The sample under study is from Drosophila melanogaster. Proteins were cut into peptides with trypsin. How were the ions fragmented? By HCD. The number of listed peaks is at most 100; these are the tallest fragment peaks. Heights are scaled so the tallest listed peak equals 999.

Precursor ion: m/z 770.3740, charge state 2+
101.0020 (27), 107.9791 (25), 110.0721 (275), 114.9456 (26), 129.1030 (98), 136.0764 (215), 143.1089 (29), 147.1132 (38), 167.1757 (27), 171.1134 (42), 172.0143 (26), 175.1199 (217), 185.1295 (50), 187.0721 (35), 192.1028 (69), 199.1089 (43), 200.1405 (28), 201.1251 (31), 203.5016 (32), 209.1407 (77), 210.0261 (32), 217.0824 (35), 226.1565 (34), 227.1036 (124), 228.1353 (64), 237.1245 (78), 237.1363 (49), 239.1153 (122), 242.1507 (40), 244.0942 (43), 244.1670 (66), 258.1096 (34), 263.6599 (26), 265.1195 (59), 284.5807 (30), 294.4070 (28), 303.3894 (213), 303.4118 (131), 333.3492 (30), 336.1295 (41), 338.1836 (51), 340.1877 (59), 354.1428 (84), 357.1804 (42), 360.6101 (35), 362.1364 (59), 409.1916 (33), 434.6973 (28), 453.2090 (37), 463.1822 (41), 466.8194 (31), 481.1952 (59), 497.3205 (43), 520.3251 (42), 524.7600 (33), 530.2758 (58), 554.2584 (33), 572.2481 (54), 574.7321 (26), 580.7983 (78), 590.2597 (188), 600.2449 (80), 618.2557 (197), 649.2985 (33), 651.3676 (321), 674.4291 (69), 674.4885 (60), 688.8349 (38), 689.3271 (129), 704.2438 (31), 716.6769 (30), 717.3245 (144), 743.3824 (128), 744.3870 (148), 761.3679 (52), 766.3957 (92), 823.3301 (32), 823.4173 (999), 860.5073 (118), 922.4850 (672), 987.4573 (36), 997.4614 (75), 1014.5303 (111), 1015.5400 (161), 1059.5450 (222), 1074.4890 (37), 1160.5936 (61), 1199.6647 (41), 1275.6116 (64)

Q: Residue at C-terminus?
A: Arginine [R].

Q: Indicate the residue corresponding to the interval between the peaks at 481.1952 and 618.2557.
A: The gap equals 137.0605 and corresponds to histidine (H), which has a residue mass of 137.0589.

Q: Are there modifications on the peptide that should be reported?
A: No modification to report.

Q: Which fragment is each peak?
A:
Imm-H: 110.0721
Imm-Y: 136.0764
y1: 175.1199
HV-CO internal: 209.1407
TD internal: 217.0824
a2: 237.1245
HV internal: 237.1363
TH internal: 239.1153
b2: 265.1195
DTH-H2O internal: 336.1295
THV internal: 338.1836
DTH internal: 354.1428
b3-H2O: 362.1364
DTHV internal: 453.2090
b4-H2O: 463.1822
b4: 481.1952
y4: 520.3251
y9++: 530.2758
y10++: 580.7983
a5: 590.2597
b5-H2O: 600.2449
b5: 618.2557
y5: 651.3676
y12++: 688.8349
a6: 689.3271
b6: 717.3245
parent-H2O++: 761.3679
y6: 766.3957
y7: 823.4173
y8: 922.4850
y9: 1059.5450
y10: 1160.5936
y11: 1275.6116

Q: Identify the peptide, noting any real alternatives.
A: YTDTHVGDMFVVR (confident)

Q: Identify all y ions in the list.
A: y1, y4, y5, y6, y7, y8, y9, y10, y11 and y12.